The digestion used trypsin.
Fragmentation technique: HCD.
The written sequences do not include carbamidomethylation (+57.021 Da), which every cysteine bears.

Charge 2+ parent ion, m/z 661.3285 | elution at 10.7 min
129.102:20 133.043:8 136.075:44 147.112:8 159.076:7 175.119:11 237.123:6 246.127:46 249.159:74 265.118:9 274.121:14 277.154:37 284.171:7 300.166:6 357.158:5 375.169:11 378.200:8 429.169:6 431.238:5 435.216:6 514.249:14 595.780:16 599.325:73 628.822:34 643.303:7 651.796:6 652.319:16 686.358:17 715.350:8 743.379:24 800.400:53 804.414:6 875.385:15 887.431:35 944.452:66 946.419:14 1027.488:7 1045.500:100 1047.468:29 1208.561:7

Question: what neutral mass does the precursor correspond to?
Subtract 1.00728 from the m/z and multiply the result by 2: 1320.642 Da.

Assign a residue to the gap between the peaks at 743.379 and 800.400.
A residue mass of 57.021, that of glycine (G), matches the observed gap of 57.021.

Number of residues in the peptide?
Length: 14 residues.

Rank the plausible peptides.
IYTGSGGSPAANAR - near certain

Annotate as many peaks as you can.
175.119 y1, 431.238 y4, 599.325 y6, 686.358 y7, 743.379 y8, 800.400 y9, 887.431 y10, 944.452 y11, 1045.500 y12, 1208.561 y13, 277.154 b2, 378.200 b3, 1027.488 y12-18, 514.249 y12-18(2+), 595.780 y13-18(2+), 249.159 a2, 652.319 prec-18(2+), 159.076 internal-TG, 237.123 internal-YT-28, 265.118 internal-YT, 136.075 Y immonium